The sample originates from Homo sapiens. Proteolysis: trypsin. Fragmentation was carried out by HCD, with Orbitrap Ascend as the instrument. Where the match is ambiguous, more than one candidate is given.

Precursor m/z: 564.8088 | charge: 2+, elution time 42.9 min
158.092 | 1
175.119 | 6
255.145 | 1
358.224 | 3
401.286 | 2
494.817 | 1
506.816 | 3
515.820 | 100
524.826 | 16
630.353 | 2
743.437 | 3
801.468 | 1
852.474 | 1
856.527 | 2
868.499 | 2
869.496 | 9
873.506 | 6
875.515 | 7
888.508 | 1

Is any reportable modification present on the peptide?
Yes. Modification(s): a TMTpro tag on the N-terminus and phosphorylation on S4.

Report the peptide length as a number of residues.
It has 7 residues.

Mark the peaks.
158.09 [y(1)-NH3]; 175.12 [y(1)]; 401.29 [y(3)]; 515.82 [precursor-H3PO4²⁺]; 630.35 [b(4)-H3PO4]; 743.44 [b(5)-H3PO4]; 856.53 [b(6)-H3PO4]

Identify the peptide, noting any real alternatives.
(tmtpro)-AANS(ph)LLR (0.99)